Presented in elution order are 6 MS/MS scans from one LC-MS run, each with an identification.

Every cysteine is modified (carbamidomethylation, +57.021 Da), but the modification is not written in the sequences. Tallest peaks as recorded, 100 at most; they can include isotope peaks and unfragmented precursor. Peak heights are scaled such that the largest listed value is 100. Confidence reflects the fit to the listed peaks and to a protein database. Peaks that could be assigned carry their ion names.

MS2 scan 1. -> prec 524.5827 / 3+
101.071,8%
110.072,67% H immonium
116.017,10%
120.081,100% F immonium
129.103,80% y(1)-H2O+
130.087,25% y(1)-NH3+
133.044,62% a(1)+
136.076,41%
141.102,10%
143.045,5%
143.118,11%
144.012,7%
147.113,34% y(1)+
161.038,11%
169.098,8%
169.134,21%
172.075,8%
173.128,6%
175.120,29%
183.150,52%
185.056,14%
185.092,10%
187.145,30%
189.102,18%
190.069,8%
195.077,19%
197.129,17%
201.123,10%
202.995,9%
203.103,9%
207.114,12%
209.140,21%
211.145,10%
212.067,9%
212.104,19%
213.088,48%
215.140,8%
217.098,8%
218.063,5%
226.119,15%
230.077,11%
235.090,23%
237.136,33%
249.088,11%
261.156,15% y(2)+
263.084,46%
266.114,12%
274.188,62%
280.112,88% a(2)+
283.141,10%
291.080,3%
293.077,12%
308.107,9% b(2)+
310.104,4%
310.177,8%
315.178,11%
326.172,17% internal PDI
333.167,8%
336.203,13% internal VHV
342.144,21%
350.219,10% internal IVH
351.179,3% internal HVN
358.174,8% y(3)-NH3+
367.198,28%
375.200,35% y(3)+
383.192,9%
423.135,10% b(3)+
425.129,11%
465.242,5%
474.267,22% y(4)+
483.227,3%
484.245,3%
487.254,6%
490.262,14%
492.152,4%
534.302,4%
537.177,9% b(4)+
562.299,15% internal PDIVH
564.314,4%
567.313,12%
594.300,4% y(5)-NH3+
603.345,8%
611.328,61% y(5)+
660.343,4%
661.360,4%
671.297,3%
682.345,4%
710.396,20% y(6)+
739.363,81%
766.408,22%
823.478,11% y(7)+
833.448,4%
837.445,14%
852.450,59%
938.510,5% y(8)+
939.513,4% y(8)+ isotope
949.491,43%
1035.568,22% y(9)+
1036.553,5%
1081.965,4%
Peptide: CFDNPDIVHVNNK
Estimated confidence: very high, 99%

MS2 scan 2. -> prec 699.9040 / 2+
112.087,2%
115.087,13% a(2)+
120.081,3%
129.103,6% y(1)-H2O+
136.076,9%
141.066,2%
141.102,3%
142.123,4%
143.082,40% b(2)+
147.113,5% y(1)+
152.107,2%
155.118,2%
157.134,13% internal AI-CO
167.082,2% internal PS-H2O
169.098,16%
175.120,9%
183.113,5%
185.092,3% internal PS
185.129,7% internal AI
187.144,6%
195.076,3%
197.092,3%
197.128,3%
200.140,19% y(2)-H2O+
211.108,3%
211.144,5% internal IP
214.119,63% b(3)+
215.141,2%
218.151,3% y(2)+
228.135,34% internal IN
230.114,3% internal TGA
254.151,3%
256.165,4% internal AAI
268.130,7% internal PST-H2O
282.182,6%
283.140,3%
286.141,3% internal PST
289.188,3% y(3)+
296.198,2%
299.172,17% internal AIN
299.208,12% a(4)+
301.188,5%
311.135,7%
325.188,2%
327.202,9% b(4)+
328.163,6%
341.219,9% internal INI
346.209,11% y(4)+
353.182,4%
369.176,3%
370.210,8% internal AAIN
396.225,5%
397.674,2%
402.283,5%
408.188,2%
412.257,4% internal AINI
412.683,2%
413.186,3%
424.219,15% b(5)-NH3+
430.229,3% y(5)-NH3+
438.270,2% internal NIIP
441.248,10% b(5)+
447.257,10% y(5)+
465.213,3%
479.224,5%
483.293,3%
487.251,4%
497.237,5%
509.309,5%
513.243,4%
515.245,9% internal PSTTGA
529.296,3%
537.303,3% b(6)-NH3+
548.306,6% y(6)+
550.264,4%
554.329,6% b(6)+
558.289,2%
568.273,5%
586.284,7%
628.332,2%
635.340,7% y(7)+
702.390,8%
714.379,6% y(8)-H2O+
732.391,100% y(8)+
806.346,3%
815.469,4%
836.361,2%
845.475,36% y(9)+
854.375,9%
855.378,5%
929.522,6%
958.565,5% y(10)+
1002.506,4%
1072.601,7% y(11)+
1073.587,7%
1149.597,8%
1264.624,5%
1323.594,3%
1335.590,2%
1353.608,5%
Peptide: AAAINIIPSTTGAAK
Estimated confidence: very high, 99%

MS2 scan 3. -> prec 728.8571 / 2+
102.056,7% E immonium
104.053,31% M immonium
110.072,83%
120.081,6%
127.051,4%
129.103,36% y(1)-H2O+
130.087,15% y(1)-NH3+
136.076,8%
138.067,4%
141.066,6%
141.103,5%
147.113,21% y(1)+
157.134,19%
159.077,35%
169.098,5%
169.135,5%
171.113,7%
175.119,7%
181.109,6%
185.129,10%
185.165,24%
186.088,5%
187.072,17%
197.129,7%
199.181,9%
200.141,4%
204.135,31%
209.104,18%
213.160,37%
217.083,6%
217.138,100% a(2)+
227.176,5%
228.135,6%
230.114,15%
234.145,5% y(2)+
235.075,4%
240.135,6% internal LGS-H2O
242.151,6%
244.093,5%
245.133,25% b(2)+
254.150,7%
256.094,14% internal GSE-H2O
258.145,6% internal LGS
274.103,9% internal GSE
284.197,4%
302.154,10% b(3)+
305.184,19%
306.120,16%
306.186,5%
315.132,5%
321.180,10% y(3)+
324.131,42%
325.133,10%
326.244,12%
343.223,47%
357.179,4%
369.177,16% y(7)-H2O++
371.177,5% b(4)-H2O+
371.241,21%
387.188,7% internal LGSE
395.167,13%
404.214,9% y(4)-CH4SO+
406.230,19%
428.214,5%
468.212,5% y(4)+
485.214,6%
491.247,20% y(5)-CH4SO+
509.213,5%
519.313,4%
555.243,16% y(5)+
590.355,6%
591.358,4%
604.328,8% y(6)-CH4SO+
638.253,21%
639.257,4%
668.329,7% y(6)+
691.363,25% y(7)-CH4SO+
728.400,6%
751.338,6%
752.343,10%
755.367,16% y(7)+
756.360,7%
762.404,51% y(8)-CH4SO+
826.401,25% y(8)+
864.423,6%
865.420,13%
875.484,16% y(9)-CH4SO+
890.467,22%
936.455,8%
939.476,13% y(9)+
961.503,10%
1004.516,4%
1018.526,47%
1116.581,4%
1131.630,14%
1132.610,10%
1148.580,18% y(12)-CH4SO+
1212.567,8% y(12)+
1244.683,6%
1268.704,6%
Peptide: MLGSEIASLSM[Oxidation]SSK
Estimated confidence: very high, 99%
Probable second peptide in the scan: DAHANEILALTTGK/2 at m/z 727.39, with 187.072 is b(2)+, 204.135 is y(2)+, 305.184 is y(3)+, 324.131 is b(3)+, 395.167 is b(4)+, 406.230 is y(4)+, 509.213 is b(5)+, 519.313 is y(5)+, 590.355 is y(6)+, 638.253 is b(6)+, 751.338 is b(7)+, 864.423 is b(8)+

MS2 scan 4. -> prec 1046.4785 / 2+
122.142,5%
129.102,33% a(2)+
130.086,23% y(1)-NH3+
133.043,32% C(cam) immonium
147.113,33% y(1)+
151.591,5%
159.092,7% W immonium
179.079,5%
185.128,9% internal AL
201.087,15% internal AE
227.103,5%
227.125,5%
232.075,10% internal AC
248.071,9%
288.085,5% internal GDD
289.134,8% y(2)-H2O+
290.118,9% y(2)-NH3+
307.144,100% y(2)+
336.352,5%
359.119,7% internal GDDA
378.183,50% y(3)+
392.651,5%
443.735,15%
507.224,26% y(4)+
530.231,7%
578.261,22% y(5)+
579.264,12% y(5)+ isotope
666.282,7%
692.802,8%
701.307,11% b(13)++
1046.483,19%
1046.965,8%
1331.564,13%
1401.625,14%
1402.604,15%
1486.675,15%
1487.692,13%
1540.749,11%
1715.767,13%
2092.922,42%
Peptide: VGDDATWDRAENALAEACK
Estimated confidence: high, 90%

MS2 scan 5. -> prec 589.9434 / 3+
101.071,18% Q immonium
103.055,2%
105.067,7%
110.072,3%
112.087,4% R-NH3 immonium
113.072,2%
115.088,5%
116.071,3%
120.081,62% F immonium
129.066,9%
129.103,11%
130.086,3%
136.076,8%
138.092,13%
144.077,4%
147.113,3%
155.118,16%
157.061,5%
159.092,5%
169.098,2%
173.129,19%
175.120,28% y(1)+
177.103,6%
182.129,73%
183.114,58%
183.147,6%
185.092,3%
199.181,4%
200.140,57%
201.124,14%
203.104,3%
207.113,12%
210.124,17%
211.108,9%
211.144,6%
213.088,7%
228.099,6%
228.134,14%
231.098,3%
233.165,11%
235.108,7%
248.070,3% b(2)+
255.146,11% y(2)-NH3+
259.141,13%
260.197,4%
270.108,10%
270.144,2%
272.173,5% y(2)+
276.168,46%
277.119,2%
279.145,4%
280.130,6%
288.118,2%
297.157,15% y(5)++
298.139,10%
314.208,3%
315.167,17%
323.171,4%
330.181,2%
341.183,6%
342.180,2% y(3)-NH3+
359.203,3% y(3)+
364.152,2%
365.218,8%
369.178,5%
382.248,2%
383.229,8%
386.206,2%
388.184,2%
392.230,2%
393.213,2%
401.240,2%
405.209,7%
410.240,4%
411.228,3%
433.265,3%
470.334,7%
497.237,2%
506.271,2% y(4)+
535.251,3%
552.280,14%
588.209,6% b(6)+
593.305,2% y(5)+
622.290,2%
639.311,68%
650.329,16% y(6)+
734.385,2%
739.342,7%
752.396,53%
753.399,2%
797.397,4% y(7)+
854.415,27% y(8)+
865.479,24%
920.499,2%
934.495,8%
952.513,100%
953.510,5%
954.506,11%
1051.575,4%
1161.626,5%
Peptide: SCAPDGVQVGFGSFSPR
Estimated confidence: very high, 99%
Probable second peptide in the scan: QVSLLSFETR/2 at m/z 590.32, with 228.134 is b(2)+, 276.168 is y(2)+, 315.167 is b(3)+, 405.209 is y(3)+, 552.280 is y(4)+, 639.311 is y(5)+, 752.396 is y(6)+, 865.479 is y(7)+, 952.513 is y(8)+, 1051.575 is y(9)+

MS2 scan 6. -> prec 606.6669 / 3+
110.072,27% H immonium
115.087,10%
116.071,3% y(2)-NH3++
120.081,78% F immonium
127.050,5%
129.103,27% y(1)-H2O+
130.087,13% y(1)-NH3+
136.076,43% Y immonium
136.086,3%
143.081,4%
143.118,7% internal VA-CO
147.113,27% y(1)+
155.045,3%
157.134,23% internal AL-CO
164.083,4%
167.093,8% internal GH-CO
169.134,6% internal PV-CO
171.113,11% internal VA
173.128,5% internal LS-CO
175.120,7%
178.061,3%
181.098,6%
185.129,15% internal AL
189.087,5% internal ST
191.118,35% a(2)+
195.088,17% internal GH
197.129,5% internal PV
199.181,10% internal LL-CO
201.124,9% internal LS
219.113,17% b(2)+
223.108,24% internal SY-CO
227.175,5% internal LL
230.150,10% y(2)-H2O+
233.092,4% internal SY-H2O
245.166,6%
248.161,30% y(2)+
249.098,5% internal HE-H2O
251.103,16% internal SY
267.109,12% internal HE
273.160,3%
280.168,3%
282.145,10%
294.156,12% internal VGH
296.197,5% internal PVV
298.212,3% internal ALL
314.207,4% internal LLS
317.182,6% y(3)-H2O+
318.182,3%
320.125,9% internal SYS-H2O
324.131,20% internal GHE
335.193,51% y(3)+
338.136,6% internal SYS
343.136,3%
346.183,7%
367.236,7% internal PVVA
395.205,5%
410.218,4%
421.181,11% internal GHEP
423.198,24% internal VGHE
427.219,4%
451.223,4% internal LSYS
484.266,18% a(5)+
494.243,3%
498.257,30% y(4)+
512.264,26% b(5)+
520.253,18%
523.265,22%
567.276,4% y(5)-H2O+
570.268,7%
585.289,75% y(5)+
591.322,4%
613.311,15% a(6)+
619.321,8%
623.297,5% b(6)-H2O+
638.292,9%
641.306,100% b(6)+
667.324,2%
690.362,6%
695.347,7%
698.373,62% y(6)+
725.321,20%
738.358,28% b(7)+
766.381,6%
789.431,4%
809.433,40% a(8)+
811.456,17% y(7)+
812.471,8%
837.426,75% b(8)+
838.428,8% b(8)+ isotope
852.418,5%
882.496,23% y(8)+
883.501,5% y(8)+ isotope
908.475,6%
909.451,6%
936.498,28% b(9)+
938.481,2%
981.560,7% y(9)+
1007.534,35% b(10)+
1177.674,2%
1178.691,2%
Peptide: AFVGHEPVVALLSYSTK
Estimated confidence: very high, 99%

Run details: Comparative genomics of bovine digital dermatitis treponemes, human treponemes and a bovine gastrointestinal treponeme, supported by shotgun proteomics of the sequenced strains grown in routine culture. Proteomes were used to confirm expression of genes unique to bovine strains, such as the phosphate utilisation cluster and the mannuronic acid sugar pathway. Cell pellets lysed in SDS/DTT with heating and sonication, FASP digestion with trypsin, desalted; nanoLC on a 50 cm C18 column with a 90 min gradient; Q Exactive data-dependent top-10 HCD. Sample conditions: material: cell pellet. Enzyme: trypsin. The spectra were recorded on Q Exactive.